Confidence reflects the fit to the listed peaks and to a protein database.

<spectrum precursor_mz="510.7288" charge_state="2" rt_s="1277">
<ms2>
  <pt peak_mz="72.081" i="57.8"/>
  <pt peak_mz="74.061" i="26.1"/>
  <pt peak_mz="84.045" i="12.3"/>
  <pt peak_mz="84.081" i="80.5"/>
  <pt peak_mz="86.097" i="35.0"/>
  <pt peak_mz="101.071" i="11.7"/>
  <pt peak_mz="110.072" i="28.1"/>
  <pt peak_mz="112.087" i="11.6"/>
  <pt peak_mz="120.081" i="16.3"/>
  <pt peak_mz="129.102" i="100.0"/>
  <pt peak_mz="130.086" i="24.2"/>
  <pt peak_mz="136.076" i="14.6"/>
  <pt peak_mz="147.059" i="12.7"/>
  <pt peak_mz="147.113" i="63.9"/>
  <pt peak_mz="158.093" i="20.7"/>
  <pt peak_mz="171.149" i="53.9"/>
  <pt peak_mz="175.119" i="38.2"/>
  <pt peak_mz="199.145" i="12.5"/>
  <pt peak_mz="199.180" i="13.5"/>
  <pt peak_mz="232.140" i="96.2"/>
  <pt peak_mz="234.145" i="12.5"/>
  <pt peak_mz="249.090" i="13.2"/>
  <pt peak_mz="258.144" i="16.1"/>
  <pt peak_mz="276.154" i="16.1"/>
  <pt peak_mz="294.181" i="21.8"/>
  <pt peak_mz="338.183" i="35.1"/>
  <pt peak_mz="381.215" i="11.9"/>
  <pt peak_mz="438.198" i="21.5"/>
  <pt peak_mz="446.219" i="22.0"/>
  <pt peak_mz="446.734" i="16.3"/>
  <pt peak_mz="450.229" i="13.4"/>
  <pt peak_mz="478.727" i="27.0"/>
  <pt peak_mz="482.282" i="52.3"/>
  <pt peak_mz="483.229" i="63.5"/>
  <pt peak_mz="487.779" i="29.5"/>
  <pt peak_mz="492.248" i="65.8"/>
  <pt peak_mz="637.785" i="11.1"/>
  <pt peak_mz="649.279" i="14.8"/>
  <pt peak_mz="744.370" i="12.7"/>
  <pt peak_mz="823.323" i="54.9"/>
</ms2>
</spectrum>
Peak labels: 84.045 is immonium E-H2O, 84.081 is immonium K-NH3, 86.097 is immonium L/I, 110.072 is immonium H, 129.102 is y1-H2O, 130.086 is y1-NH3, 147.113 is y1, 249.090 is a2, 258.144 is y2-H2O, 276.154 is y2, 478.727 is p-CH4SO++, 744.370 is y6
Proposed peptide: M[+15.9949]ELM[+15.9949]HAEK [highly likely, 90%]
Mods: oxidation on M1 and oxidation on M4
Calculated mass: 1019.4416 Da
Intensity explained: 34%
Bond coverage: 3 of 7
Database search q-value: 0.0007
Protein match: U3 small nucleolar RNA-associated protein 6 homolog (UTP6, Q9NYH9)
Residues: 185-192
Measured neutral mass: 1019.443 Da
Order taken from the database: M1-E2, L3-A6

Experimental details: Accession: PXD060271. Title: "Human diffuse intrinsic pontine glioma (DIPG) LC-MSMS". Sample origin: Homo sapiens. The study examines how H3.3K27M oncohistones drive CREB5/ID1 expression to sustain stem-like states in diffuse intrinsic pontine glioma (DIPG) cells, and how CREB5 works with the chromatin remodeler BRG1. This dataset is an anti-Flag immunoprecipitation mass spectrometry experiment in DIPG cells, comparing a Flag-tagged bait with an empty vector control. Recorded for this sample: material: cells; extract: anti-Flag immunoprecipitation. Digestion: trypsin. For these measurements the instrument was Q Exactive HF and fragmentation was done by HCD.